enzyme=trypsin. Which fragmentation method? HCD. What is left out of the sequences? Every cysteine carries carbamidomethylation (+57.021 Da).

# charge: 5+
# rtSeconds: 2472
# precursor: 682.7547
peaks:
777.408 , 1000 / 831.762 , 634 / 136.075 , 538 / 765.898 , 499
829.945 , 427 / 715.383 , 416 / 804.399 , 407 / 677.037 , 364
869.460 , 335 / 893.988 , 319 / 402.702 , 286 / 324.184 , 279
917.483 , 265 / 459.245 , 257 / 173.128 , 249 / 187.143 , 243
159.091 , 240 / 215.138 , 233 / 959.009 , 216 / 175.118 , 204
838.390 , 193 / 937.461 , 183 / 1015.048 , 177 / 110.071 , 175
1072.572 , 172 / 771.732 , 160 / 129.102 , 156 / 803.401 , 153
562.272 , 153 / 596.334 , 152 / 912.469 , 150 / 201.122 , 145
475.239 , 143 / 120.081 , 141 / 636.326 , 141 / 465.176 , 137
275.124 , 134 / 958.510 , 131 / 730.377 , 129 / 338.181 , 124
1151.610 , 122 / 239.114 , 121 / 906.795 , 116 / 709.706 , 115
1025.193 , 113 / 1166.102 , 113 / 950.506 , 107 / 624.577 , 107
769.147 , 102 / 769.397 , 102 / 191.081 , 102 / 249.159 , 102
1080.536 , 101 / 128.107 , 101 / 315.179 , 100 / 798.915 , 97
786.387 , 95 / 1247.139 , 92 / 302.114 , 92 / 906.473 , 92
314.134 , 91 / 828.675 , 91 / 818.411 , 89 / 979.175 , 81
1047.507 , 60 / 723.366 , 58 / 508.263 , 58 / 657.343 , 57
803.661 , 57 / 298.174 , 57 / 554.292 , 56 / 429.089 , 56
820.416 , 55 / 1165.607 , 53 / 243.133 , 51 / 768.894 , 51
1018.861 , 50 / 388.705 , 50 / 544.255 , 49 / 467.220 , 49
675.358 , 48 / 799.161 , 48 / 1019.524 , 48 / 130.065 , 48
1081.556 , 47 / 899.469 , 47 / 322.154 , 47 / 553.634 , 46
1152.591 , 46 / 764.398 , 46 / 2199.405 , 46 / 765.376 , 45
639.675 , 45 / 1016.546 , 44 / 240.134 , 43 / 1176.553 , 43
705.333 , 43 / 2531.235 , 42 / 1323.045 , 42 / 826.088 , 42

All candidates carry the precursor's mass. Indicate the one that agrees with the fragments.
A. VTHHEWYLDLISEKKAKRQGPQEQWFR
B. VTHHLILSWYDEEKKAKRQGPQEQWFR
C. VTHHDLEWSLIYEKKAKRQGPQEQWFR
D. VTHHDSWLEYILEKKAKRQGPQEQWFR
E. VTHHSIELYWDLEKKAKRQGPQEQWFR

VTHHSIELYWDLEKKAKRQGPQEQWFR (E).

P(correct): 0.99
Fragment matches: y1 175.118 | y3 508.263 | y4 636.326 | y5 765.376 | y8 1047.507 | y11^2+ 730.377 | y12^2+ 765.898 | y13^2+ 829.945 | y13^3+ 553.634 | y14^2+ 893.988 | y14^3+ 596.334 | y15^2+ 958.510 | y16^2+ 1015.048 | y16^3+ 677.037 | y17^2+ 1072.572 | y17^3+ 715.383 | y18^2+ 1165.607 | y18^3+ 777.408 | y19^2+ 1247.139 | y19^3+ 831.762 | y20^3+ 869.460 | y21^3+ 912.469 | y23^3+ 979.175 | b2 201.122 | b3 338.181 | b4 475.239 | b5 562.272 | b6 675.358 | b7 804.399 | b7^2+ 402.702 | b8 917.483 | b8^2+ 459.245 | b9 1080.536 | b5-18 544.255 | b6-18 657.343 | b7-18 786.387 | b8-18 899.469 | a2 173.128 | int(IE-28) 215.138 | int(TH) 239.114 | int(IE) 243.133 | int(HH) 275.124 | int(WD) 302.114 | int(YWD) 465.176 | int(HSIE) 467.220 | H immonium 110.071 | F immonium 120.081 | Y immonium 136.075 | W immonium 159.091 | y15^2+ M+1 959.009 | y18^2+ M+1 1166.102